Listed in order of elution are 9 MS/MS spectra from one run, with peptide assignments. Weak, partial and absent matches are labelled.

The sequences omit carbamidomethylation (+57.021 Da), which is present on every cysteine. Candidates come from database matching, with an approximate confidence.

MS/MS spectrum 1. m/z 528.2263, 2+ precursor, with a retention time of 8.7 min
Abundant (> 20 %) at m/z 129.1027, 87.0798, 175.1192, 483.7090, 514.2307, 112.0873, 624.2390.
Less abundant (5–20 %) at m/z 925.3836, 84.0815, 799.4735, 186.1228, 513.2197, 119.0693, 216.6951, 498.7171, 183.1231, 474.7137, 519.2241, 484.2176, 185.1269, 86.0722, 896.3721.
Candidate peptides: no reliable match

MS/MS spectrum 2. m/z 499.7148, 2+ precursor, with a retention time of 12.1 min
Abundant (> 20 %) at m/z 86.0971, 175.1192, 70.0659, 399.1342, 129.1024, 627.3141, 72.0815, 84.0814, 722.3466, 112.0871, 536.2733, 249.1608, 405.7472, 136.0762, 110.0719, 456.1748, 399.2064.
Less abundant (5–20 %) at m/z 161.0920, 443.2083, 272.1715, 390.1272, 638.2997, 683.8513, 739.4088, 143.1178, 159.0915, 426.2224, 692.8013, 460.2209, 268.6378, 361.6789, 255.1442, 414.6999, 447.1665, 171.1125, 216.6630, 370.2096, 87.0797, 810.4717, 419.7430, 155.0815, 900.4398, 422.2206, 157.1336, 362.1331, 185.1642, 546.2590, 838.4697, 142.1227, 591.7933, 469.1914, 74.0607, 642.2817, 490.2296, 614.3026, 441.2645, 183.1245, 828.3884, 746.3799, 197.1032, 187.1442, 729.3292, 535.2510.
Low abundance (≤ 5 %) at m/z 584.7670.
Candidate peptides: no peptide assigned

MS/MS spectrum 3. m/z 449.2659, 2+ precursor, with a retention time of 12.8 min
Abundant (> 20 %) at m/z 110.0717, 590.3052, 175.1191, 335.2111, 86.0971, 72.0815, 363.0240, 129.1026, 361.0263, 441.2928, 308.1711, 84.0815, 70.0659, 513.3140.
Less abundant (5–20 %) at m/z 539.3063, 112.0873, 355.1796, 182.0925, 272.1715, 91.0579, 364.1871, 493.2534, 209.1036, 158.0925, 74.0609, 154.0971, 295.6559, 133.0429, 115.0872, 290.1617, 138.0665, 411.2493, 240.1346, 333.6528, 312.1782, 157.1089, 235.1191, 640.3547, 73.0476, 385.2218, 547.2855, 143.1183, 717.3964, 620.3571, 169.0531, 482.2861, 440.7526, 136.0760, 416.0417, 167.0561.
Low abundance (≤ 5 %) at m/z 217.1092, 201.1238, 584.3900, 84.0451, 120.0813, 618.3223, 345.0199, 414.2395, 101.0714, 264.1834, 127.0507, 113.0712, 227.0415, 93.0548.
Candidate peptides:
- IDRPLQR, 30%
Peak annotations:
175.1191  y1
513.3140  y4
335.2111  y5++
385.2218  b3
157.1089  y1-H2O
158.0925  y1-NH3
201.1238  a2
440.7526  precursor-NH3++
70.0659  P immonium
84.0451  Q-NH3 immonium
86.0971  L/I immonium
101.0714  Q immonium
112.0873  R-NH3 immonium

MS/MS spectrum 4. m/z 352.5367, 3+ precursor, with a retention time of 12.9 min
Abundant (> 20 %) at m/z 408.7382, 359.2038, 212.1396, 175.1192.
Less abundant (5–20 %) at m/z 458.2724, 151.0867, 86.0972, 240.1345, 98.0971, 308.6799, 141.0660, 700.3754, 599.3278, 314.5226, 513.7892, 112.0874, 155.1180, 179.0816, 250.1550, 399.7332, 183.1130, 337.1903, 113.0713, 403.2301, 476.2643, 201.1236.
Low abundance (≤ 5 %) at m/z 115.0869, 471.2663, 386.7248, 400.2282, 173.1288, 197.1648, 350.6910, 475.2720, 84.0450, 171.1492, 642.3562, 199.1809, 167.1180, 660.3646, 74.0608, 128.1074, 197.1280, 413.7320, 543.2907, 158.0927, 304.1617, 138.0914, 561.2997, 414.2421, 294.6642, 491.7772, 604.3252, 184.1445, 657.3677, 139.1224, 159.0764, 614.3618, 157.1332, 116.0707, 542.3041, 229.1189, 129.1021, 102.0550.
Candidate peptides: no reliable match

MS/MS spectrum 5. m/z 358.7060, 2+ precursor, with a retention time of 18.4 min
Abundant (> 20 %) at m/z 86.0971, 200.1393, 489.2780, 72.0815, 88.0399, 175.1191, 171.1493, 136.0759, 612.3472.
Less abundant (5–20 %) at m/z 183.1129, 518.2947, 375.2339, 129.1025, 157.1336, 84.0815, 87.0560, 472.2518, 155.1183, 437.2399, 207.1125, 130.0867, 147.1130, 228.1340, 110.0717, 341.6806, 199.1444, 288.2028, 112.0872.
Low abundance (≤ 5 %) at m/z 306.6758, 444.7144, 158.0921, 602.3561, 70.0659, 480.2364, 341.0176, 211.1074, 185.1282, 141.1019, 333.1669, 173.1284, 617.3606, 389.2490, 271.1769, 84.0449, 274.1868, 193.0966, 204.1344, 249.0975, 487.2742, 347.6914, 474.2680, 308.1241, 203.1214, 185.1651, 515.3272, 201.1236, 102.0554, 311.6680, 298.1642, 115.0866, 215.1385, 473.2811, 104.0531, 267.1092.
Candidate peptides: no peptide assigned

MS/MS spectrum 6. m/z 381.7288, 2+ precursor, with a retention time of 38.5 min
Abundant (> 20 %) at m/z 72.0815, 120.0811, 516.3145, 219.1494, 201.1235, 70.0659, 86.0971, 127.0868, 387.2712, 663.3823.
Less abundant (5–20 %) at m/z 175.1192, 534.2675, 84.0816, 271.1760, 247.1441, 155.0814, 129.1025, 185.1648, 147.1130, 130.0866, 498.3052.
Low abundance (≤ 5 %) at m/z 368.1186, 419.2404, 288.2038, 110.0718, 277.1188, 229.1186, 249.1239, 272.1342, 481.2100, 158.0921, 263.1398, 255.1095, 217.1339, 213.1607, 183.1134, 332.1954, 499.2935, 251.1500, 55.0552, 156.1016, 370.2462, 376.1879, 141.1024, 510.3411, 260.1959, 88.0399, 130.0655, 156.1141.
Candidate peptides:
- VFAAGGLK, 55%
Peak annotations:
147.1130  y1
260.1959  y2
516.3145  y6
663.3823  y7
332.1954  y7++
247.1441  b2
129.1025  y1-H2O
130.0866  y1-NH3
219.1494  a2
72.0815  V immonium
84.0816  K-NH3 immonium
86.0971  L/I immonium
120.0811  F immonium

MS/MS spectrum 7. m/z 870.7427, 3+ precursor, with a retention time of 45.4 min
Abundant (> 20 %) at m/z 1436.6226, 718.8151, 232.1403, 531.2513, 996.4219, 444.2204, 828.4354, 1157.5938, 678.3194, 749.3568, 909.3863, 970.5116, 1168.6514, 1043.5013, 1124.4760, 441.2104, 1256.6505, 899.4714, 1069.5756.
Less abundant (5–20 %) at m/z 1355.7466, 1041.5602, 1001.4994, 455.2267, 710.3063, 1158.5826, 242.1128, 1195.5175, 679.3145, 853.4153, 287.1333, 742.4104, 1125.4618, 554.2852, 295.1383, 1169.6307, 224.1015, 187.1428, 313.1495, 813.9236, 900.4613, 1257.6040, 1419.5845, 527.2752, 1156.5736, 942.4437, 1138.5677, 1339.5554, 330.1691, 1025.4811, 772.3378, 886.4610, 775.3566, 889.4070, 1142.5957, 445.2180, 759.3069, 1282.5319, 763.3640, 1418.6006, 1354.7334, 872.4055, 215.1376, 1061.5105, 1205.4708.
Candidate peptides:
- LTDAGSGSTVATLPGSAQSCAFSPDGR, 99%
Theoretical neutral mass: 2609.2028 Da
Bond coverage: 13 of 26
Species: Frankia alni
Peak annotations:
232.1403  y2
444.2204  y4
531.2513  y5
678.3194  y6
749.3568  y7
909.3863  y8
996.4219  y9
1124.4760  y10
1195.5175  y11
1436.6226  y14
718.8151  y14++
775.3566  y15++
215.1376  b2
330.1691  b3
1061.5105  b12
1418.6006  y14-H2O
1419.5845  y14-NH3
710.3063  y14-NH3++
942.4437  b11-H2O
1043.5013  b12-H2O
1156.5736  b13-H2O
187.1428  a2
224.1015  int. PGS-H2O
242.1128  int. PGS
313.1495  int. PGSA
441.2104  int. PGSAQ
Probably mixed in: SGAAVSVVVAAPGYPAAPR (2+, m/z 870.48): b4 287.1333, y8 828.4354, y9 899.4714, y10 970.5116, y11 1069.5756, y12 1168.6514

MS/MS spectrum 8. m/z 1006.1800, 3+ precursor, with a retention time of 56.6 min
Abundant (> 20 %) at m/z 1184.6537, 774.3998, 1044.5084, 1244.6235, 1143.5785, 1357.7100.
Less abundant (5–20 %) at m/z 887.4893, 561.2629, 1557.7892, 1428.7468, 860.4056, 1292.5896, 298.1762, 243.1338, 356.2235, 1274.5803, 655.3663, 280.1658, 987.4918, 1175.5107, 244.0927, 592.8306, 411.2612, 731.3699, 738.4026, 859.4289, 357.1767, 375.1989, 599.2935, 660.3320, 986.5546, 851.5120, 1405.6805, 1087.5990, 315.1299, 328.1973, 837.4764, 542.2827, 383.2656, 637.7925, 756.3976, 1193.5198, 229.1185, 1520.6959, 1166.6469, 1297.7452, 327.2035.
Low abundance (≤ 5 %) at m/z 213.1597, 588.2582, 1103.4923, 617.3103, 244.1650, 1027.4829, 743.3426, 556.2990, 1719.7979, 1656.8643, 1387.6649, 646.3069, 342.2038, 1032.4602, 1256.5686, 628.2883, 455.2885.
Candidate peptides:
- GAGGLGGFGSGSGSGSVIDQAIPTVIPGSSIGEK, 90%
Theoretical neutral mass: 3015.5149 Da
Bond coverage: 11 of 33
Species: Frankia alni
Peak annotations:
774.3998  y8
887.4893  y9
986.5546  y10
1087.5990  y11
1184.6537  y12
592.8306  y12++
1297.7452  y13
617.3103  b8
1193.5198  b16
1292.5896  b17
1405.6805  b18
1520.6959  b19
1719.7979  b21
756.3976  y8-H2O
1166.6469  y12-H2O
599.2935  b8-H2O
743.3426  b10-H2O
1175.5107  b16-H2O
1274.5803  b17-H2O
1387.6649  b18-H2O
213.1597  int. VI
229.1185  int. ID
244.0927  int. DQ
280.1658  int. PTV-H2O
298.1762  int. PTV
315.1299  int. DQA
357.1767  int. IDQ
411.2612  int. IPTV
Probably mixed in: IELVEALTVGQQAVGEAER (2+, m/z 1006.54): b2 243.1338, y3 375.1989, b4 455.2885, y5 561.2629, b6 655.3663, y6 660.3320, y7 731.3699, y8 859.4289, y9 987.4918, y10 1044.5084, y11 1143.5785, y12 1244.6235, y13 1357.7100, y14 1428.7468, y15 1557.7892, y16 1656.8643

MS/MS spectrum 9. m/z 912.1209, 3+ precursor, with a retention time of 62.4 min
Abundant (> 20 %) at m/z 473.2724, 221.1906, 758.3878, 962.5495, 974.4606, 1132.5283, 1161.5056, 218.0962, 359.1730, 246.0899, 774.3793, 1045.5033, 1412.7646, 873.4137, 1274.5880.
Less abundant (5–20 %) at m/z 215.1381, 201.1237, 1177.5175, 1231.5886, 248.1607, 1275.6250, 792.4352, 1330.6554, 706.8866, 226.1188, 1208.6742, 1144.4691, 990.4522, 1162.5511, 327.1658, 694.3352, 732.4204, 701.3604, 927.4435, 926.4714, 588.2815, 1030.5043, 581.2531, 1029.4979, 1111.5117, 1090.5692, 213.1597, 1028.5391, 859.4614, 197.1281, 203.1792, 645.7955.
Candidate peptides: unknown
Some peaks fit a peptide that may have been co-isolated: NMITGAAQM(ox)DGAILVVSATDGPMPQTK (3+, m/z 911.78): b2 246.0899, y2 248.1607, b3 359.1730, y4 473.2724, b6 588.2815, y6 701.3604, y7 758.3878, y8 873.4137, y9 974.4606, y10 1045.5033, y11 1132.5283

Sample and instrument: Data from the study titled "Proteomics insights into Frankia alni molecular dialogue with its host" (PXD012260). The sample was taken from Frankia alni ACN14a. Recorded for this sample: strain: ACN14a. The digest was prepared with trypsin. Acquisition instrument: Q Exactive.